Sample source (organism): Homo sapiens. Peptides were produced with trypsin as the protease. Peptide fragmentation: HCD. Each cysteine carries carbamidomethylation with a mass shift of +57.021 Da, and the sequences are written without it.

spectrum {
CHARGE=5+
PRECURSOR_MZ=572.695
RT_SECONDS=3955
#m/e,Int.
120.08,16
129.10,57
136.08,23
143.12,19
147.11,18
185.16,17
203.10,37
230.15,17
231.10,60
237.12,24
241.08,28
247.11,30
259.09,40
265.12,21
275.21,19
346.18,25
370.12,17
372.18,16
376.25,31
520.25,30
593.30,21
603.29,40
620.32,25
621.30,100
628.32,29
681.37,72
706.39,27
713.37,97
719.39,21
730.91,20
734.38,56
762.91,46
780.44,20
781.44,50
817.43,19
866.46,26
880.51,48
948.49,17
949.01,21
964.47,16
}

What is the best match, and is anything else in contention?
FRSETITEEELVGLM(ox)NKFVEDTKK (prob. 99%)

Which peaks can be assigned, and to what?
120.08 immonium F, 129.10 y(1)-H2O, 147.11 y(1), 203.10 internal-ET-CO, 230.15 internal-TK, 231.10 internal-ET, 241.08 internal-EE-H2O, 259.09 internal-EE, 275.21 y(2), 372.18 internal-EEL, 376.25 y(3), 520.25 b(4), 593.30 a(5), 603.29 b(5)-H2O, 620.32 y(5), 621.30 b(5), 628.32 y(10)^2, 681.37 y(12)-CH4SO^2, 706.39 a(6), 713.37 y(12)^2, 719.39 y(6), 730.91 y(13)-CH4SO^2, 734.38 b(6), 762.91 y(13)^2, 866.46 y(7), 948.49 y(16)^2, 964.47 b(8)

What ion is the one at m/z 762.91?
m/z 762.91 is due to y(13)^2, that is, the last 13 residues (VGLMNKFVEDTKK), charge 2+.